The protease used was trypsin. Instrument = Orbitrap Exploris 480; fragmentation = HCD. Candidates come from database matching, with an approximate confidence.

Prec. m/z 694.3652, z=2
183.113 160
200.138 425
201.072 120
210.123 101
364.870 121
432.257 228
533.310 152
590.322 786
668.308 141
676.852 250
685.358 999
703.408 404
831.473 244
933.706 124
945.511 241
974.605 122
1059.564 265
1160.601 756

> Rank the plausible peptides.
1. QVTNNQLGTGSLR [confident]

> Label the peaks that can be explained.
685.36 prec-H2O++, 590.32 y6, 1160.60 y11, 200.14 a2, 703.41 y7, 1059.56 y10, 831.47 y8, 945.51 y9, 432.26 y4, 533.31 y5, 668.31 b6-NH3, 210.12 b2-H2O